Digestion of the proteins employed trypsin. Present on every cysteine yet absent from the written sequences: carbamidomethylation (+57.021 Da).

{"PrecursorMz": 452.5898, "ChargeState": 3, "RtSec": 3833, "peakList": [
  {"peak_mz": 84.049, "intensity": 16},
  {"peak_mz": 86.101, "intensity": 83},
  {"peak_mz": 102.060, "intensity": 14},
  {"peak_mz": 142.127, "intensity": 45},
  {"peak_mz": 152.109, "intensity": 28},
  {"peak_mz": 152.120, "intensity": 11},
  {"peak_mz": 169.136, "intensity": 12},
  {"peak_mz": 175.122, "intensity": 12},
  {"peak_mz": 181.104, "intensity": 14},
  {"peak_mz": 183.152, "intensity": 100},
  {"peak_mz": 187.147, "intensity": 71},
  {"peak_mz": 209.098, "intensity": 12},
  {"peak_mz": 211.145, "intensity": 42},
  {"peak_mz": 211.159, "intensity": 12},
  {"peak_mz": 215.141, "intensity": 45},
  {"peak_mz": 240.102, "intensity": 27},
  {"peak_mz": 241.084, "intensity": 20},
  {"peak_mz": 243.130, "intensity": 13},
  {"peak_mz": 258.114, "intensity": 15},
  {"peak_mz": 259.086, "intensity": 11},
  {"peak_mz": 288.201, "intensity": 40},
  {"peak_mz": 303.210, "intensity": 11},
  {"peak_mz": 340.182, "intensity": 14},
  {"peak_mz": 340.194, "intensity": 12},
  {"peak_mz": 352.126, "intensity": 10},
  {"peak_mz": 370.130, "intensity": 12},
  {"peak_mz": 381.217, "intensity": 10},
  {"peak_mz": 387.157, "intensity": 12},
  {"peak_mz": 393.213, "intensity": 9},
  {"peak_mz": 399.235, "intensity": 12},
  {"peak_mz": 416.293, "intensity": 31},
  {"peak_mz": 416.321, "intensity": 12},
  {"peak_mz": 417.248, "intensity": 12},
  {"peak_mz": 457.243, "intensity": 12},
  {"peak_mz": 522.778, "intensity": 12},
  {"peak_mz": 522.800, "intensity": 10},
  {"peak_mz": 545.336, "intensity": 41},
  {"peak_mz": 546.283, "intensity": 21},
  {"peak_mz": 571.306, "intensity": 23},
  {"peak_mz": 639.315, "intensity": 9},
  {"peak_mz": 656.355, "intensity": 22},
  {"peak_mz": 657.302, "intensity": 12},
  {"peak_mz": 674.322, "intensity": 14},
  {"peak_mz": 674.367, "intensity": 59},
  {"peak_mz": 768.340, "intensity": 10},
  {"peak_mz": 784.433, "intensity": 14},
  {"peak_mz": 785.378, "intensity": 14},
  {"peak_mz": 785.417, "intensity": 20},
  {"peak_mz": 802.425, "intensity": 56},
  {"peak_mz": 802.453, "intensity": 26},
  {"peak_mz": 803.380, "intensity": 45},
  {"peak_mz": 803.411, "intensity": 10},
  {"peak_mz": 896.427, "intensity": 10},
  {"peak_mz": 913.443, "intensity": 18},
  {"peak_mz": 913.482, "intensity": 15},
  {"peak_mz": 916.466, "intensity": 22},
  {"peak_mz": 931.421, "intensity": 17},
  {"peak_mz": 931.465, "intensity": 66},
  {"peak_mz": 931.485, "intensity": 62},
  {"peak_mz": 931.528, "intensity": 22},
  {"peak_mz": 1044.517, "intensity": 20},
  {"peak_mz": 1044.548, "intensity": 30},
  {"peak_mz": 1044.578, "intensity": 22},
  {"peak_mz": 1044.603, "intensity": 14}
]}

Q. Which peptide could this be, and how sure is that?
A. LTPLEQEELRK - 99%

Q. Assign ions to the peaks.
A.
- 152.109: y2^2+
- 187.147: a2
- 215.141: b2
- 303.210: y2
- 340.182: int(PLE)
- 393.213: y6-NH3^2+
- 399.235: int(ELR)
- 416.293: y3
- 457.243: y7-H2O^2+
- 522.778: y8^2+
- 545.336: y4
- 571.306: y9^2+
- 656.355: y5-H2O
- 674.367: y5
- 784.433: y6-H2O
- 785.417: y6-NH3
- 802.453: y6
- 913.482: y7-H2O
- 931.485: y7
- 1044.578: y8

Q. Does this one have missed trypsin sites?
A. Missed sites: 1, after R10.

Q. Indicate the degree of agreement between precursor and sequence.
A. Expected m/z 452.5892; deviation +1.4 ppm.

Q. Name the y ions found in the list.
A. y2, y3, y4, y5, y6, y7, y8 and y9.

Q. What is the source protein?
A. Protein translocase subunit SecD (secD, O26074, Helicobacter pylori), residues 127 to 137.